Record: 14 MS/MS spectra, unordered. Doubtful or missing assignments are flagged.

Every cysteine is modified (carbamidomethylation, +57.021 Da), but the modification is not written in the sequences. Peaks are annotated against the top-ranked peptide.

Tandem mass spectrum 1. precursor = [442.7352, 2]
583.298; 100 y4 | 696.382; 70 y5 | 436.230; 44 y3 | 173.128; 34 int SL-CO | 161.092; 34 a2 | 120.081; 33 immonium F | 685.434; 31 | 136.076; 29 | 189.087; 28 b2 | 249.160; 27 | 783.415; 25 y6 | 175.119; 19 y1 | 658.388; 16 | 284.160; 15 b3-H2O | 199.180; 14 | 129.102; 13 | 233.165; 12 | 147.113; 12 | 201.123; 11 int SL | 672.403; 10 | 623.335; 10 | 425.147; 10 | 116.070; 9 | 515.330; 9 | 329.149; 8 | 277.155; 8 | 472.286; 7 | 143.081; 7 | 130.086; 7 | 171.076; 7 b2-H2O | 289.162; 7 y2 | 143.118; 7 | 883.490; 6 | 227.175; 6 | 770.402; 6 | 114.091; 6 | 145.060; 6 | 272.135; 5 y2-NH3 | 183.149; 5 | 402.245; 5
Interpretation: TSLFFNR, probability 98%

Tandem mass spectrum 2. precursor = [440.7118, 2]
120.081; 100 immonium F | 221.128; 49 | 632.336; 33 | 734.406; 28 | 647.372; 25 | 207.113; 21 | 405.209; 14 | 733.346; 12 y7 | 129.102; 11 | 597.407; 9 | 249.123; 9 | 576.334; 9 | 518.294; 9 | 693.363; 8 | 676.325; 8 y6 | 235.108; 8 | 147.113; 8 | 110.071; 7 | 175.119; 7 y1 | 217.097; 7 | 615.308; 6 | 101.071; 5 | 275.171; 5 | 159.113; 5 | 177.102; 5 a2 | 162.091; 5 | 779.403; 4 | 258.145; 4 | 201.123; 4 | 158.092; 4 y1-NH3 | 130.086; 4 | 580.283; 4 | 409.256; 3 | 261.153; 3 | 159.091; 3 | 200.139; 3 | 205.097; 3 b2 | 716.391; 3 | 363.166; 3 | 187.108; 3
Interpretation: FGGEDISR, probability 45%

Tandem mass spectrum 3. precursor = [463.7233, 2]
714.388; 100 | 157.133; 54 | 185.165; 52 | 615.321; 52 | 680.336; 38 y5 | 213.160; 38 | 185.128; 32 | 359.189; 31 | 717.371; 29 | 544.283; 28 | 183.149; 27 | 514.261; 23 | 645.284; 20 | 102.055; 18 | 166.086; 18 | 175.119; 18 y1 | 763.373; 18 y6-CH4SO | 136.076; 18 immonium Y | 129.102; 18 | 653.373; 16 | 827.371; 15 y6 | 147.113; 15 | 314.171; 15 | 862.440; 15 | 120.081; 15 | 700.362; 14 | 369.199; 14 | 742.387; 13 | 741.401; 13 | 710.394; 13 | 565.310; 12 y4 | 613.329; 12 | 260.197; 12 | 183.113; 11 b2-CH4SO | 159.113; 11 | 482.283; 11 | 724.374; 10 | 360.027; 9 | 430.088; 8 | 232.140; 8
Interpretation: VM[Oxidation]DYINR, probability 85%

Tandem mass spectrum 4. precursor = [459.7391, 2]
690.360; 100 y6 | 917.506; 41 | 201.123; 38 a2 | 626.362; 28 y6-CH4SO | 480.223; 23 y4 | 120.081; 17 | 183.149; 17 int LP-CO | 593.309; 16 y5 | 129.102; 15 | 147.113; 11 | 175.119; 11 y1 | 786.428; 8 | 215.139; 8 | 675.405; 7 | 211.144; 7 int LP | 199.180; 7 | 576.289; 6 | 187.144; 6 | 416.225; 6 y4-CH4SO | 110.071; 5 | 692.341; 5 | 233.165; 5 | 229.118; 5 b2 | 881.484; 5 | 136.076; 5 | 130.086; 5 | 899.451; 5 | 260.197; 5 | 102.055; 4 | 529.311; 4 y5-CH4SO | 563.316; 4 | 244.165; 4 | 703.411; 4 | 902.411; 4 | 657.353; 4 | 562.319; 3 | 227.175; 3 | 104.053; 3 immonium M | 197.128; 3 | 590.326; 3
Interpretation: DLPLAM[Oxidation]SR, probability 70%

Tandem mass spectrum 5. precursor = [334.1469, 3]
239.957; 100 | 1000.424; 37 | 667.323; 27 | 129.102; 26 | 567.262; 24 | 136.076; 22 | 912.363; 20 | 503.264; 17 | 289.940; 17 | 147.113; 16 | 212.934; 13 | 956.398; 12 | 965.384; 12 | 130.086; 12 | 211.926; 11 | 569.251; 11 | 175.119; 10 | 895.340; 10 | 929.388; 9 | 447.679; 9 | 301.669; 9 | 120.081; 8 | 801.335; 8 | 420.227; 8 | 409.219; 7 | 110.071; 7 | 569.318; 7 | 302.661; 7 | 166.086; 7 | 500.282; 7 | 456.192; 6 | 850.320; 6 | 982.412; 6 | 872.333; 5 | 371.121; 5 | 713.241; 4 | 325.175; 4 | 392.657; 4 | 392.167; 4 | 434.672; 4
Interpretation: not identified

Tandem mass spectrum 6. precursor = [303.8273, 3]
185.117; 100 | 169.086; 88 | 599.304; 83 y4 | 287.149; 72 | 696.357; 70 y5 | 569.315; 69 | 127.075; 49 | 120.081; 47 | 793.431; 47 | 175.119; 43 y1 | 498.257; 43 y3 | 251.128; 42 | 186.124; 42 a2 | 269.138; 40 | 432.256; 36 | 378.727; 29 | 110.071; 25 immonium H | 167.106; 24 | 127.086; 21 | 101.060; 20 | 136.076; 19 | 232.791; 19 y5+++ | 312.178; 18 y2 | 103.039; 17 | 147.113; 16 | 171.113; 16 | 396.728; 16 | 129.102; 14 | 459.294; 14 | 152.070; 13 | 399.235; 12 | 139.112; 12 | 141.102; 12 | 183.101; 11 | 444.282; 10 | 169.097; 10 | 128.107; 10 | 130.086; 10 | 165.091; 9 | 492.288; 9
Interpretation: NVPTWHR, probability 95%

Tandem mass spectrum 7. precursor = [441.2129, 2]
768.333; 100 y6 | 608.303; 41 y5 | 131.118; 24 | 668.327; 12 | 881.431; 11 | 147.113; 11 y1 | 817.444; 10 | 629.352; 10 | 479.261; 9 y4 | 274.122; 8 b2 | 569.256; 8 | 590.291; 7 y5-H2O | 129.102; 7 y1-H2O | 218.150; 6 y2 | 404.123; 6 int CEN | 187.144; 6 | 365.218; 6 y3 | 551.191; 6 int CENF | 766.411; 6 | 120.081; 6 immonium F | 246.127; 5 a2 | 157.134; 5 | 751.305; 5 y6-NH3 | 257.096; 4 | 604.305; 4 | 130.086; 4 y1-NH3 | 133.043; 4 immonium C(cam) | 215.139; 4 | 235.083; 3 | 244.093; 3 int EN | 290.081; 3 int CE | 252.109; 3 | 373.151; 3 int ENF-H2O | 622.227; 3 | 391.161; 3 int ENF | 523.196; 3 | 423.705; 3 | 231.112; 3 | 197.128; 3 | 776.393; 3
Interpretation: ICENFAK, probability 50% / LCENFAK, probability 50%

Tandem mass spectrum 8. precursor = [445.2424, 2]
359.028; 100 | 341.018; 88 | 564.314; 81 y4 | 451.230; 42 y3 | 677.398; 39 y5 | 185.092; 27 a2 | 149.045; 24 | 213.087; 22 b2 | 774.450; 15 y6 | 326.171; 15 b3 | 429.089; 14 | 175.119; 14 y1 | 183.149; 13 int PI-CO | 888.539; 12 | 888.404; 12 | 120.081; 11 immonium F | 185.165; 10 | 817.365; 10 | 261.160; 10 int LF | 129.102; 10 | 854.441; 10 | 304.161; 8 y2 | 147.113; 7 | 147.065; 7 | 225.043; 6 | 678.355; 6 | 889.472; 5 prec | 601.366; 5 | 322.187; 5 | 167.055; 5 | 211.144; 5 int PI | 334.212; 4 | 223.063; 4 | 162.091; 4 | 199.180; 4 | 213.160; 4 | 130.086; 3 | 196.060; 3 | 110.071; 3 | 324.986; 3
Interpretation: DPILFER, probability 95%

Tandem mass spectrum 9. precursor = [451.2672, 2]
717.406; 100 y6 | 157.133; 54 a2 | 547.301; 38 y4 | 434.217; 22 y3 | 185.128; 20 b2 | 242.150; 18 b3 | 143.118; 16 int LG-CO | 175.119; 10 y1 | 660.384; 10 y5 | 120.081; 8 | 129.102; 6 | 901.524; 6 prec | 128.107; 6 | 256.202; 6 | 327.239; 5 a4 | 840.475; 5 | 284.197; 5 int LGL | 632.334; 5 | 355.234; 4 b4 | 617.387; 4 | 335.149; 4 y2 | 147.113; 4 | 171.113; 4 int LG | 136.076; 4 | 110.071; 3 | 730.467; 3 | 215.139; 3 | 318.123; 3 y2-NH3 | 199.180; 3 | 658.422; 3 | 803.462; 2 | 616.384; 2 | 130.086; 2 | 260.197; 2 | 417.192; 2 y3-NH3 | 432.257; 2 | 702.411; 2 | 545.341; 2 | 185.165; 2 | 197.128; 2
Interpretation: ALGLIVCR, probability 95%

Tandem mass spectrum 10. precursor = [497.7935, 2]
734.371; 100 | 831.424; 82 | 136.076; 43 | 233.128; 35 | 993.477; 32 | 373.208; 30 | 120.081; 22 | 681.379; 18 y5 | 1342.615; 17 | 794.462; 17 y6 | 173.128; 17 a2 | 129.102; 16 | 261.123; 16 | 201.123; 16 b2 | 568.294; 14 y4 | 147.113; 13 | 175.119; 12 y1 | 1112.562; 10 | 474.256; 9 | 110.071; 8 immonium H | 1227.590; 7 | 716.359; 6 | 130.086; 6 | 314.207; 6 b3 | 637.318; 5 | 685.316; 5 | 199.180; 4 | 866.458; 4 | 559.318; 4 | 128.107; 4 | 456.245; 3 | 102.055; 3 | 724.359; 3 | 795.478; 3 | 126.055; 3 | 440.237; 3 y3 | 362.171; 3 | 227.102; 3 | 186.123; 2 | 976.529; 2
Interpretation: SLLIQQHR, probability 85%

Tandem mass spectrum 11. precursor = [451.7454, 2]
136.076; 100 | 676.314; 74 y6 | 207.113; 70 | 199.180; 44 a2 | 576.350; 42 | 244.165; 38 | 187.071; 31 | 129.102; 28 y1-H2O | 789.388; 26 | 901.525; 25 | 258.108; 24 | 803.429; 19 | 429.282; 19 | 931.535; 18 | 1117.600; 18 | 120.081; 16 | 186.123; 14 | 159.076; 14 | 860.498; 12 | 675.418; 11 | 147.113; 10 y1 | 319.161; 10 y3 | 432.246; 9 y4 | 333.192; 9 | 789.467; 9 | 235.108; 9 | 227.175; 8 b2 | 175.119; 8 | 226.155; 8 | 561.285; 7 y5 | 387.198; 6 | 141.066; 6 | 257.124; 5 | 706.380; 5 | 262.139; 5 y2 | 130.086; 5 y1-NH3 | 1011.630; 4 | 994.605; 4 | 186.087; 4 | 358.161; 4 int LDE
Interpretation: LLDELGDK, probability 99%

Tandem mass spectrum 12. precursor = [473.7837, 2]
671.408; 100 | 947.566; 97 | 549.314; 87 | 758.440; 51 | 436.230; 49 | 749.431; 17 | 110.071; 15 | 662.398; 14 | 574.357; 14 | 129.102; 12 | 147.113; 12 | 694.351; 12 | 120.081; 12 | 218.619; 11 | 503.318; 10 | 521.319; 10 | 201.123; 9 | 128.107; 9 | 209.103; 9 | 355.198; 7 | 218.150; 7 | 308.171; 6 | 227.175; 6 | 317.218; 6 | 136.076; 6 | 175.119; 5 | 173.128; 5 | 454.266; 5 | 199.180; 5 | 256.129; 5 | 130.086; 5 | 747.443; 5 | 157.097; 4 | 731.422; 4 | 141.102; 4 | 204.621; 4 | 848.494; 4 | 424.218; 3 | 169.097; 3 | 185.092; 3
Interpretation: unidentified

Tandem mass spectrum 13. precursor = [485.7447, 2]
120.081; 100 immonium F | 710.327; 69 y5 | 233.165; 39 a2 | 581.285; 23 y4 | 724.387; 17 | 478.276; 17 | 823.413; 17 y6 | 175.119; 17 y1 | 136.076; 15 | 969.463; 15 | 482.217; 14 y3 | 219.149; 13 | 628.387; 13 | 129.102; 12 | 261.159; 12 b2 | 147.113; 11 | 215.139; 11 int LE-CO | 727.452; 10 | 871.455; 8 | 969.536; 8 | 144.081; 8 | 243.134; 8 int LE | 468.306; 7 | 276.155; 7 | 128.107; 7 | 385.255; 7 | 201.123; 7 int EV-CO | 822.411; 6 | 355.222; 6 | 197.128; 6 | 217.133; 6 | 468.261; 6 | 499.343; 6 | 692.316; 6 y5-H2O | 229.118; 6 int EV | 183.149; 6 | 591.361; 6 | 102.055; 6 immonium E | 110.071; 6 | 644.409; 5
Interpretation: FLEVFCR, probability 90%

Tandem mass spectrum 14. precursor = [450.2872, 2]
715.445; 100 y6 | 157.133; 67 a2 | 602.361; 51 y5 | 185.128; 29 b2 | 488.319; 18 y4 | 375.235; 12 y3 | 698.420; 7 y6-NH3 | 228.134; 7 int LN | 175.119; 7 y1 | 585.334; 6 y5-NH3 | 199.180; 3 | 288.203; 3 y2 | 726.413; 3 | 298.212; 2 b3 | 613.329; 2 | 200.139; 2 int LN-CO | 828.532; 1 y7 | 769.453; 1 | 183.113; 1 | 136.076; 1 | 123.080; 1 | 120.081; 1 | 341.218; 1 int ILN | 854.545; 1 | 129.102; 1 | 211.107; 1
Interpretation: AILNLSLR, probability 98%

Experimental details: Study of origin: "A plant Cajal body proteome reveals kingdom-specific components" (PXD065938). Material from Nicotiana benthamiana was analysed. Proteolysis was carried out with trypsin. The peak lists were processed by MaxQuant, which moves fragments of known charge to their 1+ m/z.